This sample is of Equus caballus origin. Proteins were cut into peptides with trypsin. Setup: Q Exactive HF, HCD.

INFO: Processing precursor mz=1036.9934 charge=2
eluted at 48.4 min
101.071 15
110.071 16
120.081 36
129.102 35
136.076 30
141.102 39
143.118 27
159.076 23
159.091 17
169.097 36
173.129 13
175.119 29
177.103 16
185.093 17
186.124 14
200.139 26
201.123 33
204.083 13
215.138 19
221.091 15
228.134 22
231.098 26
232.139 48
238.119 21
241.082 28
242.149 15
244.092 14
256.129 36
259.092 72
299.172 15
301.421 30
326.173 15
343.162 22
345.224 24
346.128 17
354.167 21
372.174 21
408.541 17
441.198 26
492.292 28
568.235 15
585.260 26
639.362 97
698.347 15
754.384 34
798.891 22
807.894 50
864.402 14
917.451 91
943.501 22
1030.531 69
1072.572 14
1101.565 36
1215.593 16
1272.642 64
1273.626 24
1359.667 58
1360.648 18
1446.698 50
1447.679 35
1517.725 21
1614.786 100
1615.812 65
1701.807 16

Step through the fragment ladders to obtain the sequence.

The precursor ion at m/z 1036.9934 carries charge 2+, so its neutral mass is 2071.972 Da.

y ions in order from the C-terminus, measured from water plus a proton (19.018):
y1 175.119: +156.101 = R
y2 232.139: +57.020 = G
y3 345.224: +113.085 = L/I
y4 492.292: +147.068 = F
y5 639.362: +147.070 = F
y6 754.384: +115.022 = D
y7 917.451: +163.067 = Y
y8 1030.531: +113.080 = L/I
y9 1101.565: +71.034 = A
y10 1215.593: +114.028 = N
y ion 1446.698: +231.105 = a gap that this step does not resolve
y ion 1517.725: +71.027 = A
y ion 1614.786: +97.061 = P
y ion 1701.807: +87.021 = S
Interval from the last y ion to the full peptide (MH+): 371.17 = a gap that this step does not resolve

b-ion ladder, read starting at the N-terminus, from a single proton (1.007):
b2 259.092: +258.085 = a gap consistent with E + E
b3 372.174: +113.082 = L/I

Partial sequence: (258.085 Da)LSPA(231.105 Da)NALYDFFLGR. L is written for L/I.

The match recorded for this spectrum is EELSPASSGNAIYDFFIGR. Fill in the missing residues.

EE accounts for the 258.085 gap (calc. 258.085).
SSG accounts for the 231.105 gap (calc. 231.086).
Its calculated mass is 2071.985 Da, and the precursor gives 2071.972.

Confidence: 90%
Labelled peaks:
  175.119 y1
  232.139 y2
  345.224 y3
  492.292 y4
  639.362 y5
  754.384 y6
  917.451 y7
  1030.531 y8
  1101.565 y9
  1215.593 y10
  1272.642 y11
  1359.667 y12
  1446.698 y13
  1517.725 y14
  1614.786 y15
  807.894 y15^2
  1701.807 y16
  259.092 b2
  372.174 b3
  798.891 y15-18^2
  241.082 b2-18
  354.167 b3-18
  441.198 b4-18
  231.098 a2
  141.102 internal PA-28
  159.076 internal AS
  169.097 internal PA
  173.129 internal LS-28
  185.093 internal SP
  201.123 internal LS
  238.119 internal SPA-18
  256.129 internal SPA
  299.172 internal NAI
  343.162 internal SPAS
  120.081 F immonium
  136.076 Y immonium